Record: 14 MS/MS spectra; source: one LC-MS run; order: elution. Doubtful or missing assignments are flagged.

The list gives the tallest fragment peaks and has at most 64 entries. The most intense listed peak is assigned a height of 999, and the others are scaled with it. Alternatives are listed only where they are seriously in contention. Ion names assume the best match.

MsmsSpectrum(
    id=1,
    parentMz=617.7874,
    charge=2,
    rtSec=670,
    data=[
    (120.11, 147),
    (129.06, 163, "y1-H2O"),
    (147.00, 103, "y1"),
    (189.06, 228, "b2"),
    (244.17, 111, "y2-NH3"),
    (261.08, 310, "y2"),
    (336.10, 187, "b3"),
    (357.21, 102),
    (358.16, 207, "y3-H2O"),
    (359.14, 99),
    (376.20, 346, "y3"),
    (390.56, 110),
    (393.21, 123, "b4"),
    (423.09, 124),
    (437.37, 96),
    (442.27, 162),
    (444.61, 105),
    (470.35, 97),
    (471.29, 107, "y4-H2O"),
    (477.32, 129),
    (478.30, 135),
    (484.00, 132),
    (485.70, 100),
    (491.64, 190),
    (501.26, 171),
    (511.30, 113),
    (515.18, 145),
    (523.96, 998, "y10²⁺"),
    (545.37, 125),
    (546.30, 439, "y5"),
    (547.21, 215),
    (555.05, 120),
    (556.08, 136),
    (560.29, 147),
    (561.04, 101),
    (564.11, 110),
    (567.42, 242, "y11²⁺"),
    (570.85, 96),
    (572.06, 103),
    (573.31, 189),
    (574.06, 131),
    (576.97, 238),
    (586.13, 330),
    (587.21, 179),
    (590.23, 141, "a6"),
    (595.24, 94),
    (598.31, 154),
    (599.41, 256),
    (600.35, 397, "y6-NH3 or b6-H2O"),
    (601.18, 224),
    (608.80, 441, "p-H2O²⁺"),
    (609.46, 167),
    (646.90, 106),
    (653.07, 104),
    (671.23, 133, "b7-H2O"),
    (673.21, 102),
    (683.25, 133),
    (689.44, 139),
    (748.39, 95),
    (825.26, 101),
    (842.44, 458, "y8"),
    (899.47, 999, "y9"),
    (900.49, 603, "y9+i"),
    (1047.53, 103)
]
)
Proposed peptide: TSM[+15.9949]GPQAGLDNK (confidence 90%)
Mods: oxidation on M3; Elemental formula: C49H83N15O20S; Intensity explained: 52%

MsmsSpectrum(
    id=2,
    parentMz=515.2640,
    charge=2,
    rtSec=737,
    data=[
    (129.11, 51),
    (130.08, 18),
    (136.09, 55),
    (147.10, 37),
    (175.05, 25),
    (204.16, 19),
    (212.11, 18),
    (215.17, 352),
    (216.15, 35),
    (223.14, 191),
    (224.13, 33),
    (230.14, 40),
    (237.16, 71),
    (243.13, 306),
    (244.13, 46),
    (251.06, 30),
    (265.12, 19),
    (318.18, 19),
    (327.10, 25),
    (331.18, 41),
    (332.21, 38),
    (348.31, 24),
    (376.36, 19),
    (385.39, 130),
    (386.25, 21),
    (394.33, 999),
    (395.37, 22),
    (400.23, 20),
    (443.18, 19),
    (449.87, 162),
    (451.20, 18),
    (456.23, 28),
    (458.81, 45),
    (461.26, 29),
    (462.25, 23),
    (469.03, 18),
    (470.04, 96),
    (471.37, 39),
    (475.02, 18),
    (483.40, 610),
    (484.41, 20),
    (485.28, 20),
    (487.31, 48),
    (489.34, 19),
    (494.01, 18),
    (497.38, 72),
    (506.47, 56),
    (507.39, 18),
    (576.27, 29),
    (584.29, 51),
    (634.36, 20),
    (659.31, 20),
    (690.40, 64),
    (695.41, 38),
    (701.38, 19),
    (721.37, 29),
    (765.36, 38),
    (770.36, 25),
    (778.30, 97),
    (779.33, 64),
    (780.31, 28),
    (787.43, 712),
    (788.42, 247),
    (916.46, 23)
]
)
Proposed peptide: no confident match

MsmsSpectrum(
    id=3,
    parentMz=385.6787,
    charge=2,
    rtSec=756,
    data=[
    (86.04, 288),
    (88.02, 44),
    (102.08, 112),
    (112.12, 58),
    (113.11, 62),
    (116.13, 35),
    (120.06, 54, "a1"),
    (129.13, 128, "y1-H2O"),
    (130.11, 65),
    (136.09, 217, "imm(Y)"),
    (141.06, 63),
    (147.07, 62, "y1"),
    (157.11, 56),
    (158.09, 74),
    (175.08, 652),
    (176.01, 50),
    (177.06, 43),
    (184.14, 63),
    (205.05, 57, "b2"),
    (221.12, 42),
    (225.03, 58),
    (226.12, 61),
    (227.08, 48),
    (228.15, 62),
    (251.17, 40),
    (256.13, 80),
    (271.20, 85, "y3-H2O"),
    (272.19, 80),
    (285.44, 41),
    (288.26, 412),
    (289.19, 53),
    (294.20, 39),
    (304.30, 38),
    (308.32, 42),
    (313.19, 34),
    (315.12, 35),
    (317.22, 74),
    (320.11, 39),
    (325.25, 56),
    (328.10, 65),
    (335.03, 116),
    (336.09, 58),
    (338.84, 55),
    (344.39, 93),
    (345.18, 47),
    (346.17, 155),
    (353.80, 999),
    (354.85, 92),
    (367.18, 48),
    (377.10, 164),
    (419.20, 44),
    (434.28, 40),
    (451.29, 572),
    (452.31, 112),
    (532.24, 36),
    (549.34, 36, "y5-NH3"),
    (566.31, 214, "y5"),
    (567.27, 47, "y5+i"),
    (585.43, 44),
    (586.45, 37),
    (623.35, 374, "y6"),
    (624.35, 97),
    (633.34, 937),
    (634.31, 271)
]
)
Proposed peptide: M[+15.9949]GYNAAK (confidence 50%)

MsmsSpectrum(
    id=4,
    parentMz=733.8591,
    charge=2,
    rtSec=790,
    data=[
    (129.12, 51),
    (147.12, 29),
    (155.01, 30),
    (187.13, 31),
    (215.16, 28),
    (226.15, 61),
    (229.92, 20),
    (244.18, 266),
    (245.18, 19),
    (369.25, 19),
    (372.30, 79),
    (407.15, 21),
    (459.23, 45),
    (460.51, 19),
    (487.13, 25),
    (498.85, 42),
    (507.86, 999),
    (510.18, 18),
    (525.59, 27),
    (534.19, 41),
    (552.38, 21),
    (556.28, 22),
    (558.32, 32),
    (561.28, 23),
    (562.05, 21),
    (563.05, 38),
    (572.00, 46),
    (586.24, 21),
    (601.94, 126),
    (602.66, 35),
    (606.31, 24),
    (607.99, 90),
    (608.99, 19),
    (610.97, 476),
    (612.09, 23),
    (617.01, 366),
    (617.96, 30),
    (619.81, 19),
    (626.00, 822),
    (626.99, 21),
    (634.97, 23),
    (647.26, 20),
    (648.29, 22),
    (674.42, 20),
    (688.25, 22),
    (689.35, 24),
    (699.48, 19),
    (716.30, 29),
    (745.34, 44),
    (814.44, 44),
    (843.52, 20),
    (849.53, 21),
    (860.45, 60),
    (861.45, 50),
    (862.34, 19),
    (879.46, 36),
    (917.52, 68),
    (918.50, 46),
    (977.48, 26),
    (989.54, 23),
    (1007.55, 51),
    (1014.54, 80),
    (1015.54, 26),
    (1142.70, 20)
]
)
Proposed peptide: not identified

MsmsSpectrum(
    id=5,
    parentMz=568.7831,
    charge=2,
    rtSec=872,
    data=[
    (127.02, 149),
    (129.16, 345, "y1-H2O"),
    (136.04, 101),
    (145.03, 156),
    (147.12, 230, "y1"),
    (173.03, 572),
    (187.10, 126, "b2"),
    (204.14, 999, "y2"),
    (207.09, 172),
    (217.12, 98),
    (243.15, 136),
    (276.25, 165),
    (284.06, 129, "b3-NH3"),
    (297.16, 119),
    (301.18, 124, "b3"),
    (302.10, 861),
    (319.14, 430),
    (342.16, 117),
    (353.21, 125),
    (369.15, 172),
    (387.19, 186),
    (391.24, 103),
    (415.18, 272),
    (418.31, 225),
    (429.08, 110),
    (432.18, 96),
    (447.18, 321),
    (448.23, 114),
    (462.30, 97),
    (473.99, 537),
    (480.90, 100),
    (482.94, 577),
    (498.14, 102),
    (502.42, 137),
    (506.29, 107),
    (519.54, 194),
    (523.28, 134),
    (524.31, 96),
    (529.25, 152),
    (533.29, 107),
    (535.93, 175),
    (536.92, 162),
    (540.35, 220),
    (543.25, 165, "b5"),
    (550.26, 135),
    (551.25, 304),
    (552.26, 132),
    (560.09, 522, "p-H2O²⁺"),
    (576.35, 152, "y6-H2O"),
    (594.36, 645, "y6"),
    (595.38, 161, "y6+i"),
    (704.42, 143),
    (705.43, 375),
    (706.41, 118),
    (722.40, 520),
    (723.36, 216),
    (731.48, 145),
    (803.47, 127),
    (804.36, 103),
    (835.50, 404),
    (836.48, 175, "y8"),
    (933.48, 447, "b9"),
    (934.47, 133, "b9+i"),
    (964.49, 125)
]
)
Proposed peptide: EGNEIGVFSGK (confidence 45%); or FLDNSGAIDGK (confidence 25%)

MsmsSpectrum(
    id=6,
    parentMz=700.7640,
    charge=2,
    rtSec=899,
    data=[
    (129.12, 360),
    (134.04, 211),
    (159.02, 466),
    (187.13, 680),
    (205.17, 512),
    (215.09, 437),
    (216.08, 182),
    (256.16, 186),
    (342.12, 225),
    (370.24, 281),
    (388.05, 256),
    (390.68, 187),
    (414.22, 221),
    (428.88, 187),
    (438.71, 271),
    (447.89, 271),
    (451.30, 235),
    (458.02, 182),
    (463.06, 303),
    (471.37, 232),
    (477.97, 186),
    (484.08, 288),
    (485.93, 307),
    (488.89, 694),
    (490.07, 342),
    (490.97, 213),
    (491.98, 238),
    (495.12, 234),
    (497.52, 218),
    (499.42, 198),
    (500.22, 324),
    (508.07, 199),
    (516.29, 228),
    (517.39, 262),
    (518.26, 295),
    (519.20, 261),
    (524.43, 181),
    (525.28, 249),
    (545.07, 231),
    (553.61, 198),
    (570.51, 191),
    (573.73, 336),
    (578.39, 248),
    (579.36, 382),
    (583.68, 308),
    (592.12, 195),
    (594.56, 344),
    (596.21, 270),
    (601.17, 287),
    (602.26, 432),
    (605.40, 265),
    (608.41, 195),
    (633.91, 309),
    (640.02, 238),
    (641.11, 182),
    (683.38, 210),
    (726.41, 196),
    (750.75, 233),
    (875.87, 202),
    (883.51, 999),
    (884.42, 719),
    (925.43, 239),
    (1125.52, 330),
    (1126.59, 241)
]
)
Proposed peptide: no peptide assigned

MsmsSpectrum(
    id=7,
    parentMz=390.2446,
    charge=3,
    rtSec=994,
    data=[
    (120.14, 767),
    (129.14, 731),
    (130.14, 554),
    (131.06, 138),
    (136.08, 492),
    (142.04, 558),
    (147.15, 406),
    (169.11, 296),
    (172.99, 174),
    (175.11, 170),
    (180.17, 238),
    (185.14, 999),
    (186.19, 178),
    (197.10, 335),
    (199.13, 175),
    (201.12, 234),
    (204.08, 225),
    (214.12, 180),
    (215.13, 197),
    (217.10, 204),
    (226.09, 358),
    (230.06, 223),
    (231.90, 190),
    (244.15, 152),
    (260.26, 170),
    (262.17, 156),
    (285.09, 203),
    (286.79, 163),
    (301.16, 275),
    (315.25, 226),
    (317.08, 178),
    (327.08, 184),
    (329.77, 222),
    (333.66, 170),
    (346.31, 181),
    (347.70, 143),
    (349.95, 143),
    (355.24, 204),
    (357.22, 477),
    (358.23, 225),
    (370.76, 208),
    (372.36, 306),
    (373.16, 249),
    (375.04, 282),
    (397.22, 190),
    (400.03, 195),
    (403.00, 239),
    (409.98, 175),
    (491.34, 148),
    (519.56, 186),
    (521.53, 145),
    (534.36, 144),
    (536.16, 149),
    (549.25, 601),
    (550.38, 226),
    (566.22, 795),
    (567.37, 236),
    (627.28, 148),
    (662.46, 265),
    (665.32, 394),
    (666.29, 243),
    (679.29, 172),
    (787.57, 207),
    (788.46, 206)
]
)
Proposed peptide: none found

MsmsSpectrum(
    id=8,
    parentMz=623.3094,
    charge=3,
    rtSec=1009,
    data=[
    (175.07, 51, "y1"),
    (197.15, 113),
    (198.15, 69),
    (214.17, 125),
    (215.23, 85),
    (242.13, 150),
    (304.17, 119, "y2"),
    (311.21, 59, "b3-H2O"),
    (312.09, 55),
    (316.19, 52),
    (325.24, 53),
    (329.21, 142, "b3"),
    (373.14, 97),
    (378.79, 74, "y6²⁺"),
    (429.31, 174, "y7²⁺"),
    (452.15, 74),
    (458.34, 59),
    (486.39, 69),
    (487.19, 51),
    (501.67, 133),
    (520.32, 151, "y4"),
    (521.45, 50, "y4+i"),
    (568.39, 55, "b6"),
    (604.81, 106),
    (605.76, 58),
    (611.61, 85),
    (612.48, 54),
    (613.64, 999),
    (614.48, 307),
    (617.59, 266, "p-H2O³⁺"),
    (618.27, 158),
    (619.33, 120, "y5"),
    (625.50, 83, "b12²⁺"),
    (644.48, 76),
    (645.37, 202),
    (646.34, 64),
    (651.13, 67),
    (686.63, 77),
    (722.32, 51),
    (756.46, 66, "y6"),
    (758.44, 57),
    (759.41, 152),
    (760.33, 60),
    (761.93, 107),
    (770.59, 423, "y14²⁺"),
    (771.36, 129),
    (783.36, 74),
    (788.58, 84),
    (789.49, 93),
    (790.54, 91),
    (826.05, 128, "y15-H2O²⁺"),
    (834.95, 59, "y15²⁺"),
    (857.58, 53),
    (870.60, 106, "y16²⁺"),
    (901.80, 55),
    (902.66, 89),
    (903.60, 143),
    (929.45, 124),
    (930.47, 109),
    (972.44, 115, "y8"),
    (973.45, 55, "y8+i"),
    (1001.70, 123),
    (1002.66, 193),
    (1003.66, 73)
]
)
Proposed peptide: KAEPAANTIDTHVSEER (confidence 99%)
Mods: none; Elemental formula: C77H126N24O30; Intensity explained: 30%

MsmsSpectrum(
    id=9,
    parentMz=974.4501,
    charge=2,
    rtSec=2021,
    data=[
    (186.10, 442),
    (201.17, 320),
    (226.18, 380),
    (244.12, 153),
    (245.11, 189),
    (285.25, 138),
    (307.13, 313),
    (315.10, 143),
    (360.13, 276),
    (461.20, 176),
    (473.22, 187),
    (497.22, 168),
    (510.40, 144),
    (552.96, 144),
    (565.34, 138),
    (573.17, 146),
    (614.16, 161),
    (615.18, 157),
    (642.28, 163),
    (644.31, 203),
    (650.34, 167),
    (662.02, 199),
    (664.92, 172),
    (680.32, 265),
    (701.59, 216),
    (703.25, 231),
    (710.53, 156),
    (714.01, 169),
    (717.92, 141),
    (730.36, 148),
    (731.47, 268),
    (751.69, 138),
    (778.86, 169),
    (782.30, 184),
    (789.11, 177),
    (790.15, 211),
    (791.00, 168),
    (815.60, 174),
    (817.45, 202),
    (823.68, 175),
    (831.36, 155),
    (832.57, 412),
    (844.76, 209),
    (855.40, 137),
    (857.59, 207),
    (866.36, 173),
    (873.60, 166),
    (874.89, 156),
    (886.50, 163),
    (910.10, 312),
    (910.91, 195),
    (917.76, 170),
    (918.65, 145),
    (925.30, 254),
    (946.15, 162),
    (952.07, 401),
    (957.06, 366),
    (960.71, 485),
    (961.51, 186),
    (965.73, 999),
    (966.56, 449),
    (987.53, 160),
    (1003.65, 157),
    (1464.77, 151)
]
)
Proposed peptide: unassigned

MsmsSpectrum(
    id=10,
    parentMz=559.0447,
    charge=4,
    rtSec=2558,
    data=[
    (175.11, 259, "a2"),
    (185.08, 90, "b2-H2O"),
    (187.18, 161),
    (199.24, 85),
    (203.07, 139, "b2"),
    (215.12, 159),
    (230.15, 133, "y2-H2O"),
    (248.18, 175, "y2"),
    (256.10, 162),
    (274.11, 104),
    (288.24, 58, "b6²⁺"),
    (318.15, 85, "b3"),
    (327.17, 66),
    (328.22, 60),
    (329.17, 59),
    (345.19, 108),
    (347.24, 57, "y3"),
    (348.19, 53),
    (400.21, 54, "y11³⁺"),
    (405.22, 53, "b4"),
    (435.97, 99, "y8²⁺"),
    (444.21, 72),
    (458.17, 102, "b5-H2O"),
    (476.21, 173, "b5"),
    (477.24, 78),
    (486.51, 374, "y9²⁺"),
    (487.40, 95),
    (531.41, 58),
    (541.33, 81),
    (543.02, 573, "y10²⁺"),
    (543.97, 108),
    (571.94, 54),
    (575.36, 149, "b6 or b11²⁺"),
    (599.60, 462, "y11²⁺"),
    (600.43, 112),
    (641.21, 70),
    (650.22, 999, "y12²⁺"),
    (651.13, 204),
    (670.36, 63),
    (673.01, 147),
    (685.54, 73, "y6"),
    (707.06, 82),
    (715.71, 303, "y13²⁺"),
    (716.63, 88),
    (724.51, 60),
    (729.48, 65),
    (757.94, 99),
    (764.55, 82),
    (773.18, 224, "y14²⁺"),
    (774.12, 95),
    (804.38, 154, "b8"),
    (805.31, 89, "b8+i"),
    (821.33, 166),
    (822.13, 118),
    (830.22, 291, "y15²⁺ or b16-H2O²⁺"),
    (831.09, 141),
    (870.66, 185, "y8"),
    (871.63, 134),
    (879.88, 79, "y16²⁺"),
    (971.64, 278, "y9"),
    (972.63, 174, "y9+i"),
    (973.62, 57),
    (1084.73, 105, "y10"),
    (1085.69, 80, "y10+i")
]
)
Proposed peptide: AMDSAVNDMTLITGQKPIVTK (confidence 99%)
Mods: none; Elemental formula: C95H165N25O32S2; Intensity explained: 64%

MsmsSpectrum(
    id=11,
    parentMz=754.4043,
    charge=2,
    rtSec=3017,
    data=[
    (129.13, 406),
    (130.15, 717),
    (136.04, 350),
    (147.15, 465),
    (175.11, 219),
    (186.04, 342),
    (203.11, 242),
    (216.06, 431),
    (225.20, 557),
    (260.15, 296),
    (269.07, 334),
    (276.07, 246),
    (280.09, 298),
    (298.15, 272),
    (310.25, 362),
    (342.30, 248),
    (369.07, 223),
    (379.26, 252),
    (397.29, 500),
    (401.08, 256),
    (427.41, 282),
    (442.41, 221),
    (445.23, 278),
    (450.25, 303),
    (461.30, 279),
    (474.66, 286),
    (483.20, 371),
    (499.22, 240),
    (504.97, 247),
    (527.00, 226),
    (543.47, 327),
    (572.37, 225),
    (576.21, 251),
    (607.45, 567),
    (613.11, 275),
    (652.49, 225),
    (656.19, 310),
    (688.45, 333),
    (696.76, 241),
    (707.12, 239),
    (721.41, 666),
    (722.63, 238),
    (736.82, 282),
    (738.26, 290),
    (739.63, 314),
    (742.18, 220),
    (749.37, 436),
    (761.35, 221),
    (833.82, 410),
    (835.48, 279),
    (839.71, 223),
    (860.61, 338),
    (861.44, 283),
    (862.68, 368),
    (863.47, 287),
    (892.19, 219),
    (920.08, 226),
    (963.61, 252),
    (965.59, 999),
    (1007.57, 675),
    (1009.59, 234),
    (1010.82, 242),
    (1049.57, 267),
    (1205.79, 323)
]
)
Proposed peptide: no reliable match

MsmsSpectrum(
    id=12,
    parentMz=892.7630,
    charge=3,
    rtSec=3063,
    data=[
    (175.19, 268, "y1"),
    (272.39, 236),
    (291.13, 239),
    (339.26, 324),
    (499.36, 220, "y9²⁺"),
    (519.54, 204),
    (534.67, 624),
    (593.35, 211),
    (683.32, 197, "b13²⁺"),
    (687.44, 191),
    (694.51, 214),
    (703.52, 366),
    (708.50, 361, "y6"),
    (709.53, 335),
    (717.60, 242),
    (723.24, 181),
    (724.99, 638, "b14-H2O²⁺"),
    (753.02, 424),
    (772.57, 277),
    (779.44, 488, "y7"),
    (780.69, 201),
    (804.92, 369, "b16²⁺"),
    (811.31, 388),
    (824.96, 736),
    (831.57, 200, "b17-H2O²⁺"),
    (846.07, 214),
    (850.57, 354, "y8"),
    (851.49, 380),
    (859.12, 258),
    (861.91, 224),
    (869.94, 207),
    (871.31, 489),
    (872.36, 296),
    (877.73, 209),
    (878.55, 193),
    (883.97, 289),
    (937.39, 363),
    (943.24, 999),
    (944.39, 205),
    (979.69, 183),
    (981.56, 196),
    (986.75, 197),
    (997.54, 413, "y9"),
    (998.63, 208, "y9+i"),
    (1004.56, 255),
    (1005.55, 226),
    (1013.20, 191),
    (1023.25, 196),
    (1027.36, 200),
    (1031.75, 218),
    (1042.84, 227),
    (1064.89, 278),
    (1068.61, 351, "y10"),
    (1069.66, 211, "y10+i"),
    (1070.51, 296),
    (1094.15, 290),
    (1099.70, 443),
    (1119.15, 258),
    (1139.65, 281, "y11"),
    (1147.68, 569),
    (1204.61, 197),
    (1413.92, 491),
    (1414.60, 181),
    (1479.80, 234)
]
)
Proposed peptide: LDEQHPGTEVAMGTAAAM[+15.9949]AASSIVFR (confidence 90%)
Mods: oxidation on M18; Elemental formula: C113H182N32O39S2; Intensity explained: 23%

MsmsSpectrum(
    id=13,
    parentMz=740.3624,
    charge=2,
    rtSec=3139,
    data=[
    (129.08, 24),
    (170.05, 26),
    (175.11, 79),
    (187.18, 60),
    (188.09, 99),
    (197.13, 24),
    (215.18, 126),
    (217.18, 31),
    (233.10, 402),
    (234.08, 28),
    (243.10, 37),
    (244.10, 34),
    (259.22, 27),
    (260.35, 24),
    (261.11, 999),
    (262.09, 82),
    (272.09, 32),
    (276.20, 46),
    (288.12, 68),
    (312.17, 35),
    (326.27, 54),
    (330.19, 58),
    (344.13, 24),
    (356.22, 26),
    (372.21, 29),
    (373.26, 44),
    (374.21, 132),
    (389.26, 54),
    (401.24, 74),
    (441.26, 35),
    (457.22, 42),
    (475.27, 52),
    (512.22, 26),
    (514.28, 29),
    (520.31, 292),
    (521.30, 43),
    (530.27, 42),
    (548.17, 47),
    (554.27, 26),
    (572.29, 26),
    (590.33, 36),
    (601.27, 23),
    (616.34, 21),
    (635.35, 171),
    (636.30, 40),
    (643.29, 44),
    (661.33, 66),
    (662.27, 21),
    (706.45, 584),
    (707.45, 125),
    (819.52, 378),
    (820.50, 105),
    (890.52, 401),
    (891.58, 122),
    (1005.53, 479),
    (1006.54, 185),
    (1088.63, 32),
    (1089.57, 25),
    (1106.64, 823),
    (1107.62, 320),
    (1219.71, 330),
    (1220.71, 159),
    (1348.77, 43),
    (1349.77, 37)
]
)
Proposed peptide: none found

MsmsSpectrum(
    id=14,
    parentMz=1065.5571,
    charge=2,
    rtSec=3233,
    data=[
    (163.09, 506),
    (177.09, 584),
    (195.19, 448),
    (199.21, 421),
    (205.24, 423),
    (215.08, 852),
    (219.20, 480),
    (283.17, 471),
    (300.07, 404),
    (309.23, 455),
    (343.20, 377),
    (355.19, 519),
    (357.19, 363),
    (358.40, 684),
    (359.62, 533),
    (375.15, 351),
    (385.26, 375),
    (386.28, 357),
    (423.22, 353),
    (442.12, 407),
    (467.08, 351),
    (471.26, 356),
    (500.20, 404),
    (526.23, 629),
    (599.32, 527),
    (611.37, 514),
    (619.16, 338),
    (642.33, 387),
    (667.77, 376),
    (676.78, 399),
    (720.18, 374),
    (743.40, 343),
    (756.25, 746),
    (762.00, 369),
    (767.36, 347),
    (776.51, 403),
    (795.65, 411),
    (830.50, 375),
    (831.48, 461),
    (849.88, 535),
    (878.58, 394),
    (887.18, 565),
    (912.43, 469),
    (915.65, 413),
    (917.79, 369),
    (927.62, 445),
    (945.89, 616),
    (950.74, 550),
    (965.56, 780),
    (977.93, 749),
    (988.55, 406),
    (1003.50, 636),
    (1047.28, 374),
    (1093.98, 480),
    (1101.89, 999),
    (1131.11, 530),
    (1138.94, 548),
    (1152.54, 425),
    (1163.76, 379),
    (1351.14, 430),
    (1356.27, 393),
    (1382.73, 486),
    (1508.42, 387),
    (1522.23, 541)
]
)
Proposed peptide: unknown

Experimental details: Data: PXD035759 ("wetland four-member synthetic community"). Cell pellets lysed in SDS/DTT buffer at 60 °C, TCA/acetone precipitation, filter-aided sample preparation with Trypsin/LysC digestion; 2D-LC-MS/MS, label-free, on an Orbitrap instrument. Conditions of this sample: organism: Ruminiclostridium cellulolyticum + Desulfovibrio vulgaris + Methanospirillum hungatei + Methanosaeta concilii; strain: H10 + Hildenborough + JF-1 + GP6; material: cells (quad-culture cell pellet); medium: modified VM medium with 10 g/L cellulose. Enzyme used for proteolysis: trypsin. The spectra come from LTQ Orbitrap Elite, and fragmentation was by HCD. Fragment m/z values are accurate only to about 0.5.